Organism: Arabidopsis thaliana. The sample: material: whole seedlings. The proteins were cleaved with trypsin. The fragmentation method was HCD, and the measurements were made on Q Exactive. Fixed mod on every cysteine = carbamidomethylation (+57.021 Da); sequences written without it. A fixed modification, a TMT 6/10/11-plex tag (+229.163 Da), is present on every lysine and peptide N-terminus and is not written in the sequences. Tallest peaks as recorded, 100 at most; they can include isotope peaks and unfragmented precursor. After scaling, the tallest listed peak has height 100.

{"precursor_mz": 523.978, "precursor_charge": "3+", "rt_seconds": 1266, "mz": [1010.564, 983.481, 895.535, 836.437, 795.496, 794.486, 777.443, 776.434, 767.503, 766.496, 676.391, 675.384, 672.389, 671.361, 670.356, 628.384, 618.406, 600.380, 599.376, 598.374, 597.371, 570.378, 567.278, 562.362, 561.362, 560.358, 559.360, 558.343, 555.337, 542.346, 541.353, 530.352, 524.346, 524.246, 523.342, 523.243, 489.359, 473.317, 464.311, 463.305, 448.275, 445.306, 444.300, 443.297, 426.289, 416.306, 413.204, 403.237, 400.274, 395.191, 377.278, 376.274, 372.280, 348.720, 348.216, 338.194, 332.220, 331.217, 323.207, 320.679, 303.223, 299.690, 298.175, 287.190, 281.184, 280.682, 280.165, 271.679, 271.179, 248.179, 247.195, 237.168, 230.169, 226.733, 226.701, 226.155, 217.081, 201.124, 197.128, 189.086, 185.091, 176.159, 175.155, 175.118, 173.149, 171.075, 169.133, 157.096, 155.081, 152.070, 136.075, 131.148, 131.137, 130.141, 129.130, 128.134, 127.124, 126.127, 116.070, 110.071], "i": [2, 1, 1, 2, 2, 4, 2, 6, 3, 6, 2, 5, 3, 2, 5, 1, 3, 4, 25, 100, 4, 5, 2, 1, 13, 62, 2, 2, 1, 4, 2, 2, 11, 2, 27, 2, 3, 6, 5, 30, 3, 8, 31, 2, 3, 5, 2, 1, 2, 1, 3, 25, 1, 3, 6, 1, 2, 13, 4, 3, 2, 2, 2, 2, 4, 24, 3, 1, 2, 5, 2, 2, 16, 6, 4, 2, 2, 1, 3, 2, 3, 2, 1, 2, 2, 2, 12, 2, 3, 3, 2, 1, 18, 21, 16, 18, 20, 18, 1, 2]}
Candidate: RSSDLSPAVVPGR (35%); or TGSLSEGVSFK (15%)
More than one peptide fits the precursor and some of the fragments.
Neutral mass: 1568.912 Da
Interpreted peaks, taking the likeliest candidate:
| m/z | ion |
|---|---|
| 126.127 | reporter ion |
| 127.124 | reporter ion |
| 128.134 | reporter ion |
| 129.130 | reporter ion |
| 130.141 | reporter ion |
| 131.137 | reporter ion |
| 131.148 | reporter ion |
| 155.081 | int PG |
| 157.096 | int SP-28 |
| 169.133 | int VP-28 |
| 175.118 | y(1) |
| 185.091 | int SP |
| 197.128 | int VP |
| 201.124 | int LS |
| 230.169 | cleaved tag |
| 280.165 | int LSP-18 |
| 280.682 | b(3)^2 |
| 281.184 | b(3)^2 13C |
| 298.175 | int LSP |
| 299.690 | y(6)^2 |
| 338.194 | b(4)^2 |
| 348.216 | y(7)^2 |
| 348.720 | y(7)^2 13C |
| 413.204 | int DLSP |
| 448.275 | y(9)^2 |
| 473.317 | b(2) |
| 542.346 | b(3)-18 |
| 560.358 | b(3) |
| 561.362 | b(3) 13C |
| 562.362 | b(3) 13C2 |
| 598.374 | y(6) |
| 599.376 | y(6) 13C |
| 600.380 | y(6) 13C2 |
| 675.384 | b(4) |
| 676.391 | b(4) 13C |
| 895.535 | y(9) |
| 1010.564 | y(10) |